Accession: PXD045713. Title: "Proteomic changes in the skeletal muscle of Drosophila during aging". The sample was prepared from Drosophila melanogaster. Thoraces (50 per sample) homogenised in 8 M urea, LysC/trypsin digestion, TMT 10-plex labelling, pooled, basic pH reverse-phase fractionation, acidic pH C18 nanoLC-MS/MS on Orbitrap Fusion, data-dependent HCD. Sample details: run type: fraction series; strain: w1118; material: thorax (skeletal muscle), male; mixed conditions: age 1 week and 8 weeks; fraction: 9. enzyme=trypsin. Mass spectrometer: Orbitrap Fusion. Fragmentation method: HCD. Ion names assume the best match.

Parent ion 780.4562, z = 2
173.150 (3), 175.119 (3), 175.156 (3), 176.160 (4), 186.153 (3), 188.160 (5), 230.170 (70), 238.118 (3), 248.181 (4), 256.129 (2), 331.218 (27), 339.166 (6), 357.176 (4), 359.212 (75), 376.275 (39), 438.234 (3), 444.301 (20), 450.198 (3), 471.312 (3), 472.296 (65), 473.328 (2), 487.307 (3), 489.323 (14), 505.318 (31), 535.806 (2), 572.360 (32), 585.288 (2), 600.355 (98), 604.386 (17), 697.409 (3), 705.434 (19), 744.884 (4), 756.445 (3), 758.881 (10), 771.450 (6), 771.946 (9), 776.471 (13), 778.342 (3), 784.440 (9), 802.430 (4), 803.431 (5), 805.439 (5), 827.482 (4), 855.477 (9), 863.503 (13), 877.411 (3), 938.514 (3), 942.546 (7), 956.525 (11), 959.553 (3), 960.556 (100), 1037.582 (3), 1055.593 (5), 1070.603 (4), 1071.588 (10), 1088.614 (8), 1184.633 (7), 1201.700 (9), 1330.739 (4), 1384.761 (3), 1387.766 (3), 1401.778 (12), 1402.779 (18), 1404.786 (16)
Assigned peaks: 376.275 (y1+ +K[TMT6plex]), 505.318 (y2+ +E), 604.386 (y3+ +V), 705.434 (y4+ +T), 776.471 (y5+ +A), 863.503 (y6+ +S), 960.556 (y7+ +P), 1088.614 (y8+ +Q), 1201.700 (y9+ +L), 359.212 (b1+ +[TMT6plex]-E), 472.296 (b2+ +L), 600.355 (b3+ +Q), 697.409 (b4+ +P), 784.440 (b5+ +S), 855.477 (b6+ +A), 956.525 (b7+ +T), 1055.593 (b8+ +V), 1184.633 (b9+ +E), 487.307 (y2-H2O+), 942.546 (y7-H2O+), 1070.603 (y8-H2O+), 1071.588 (y8-NH3+), 535.806 (y8-H2O++), 938.514 (b7-H2O+), 1037.582 (b8-H2O+), 331.218 (a1+), 444.301 (a2+), 572.360 (a3+), 756.445 (a5+), 827.482 (a6+), 771.450 (precursor-H2O++), 771.946 (precursor-NH3++), 238.118 (int(PSA-H2O)), 256.129 (int(PSA)), 357.176 (int(PSAT)), 585.288 (int(PSATVE)), 230.170 (tag ion)
Proposed peptides:
* [TMT6plex]-ELQPSATVEK[TMT6plex]: high, 99%
Modifications: a TMT 6/10/11-plex tag on the N-terminus and a TMT 6/10/11-plex tag on K10
Elemental formula: C63[13C]8H120N14[15N]2O22
Theoretical neutral mass: 1558.8972 Da
Precursor mass error: +0.4 ppm
From protein: Protein hook (hook, Q24185)
Location: 453-462
Order not fixed by the main ion series: none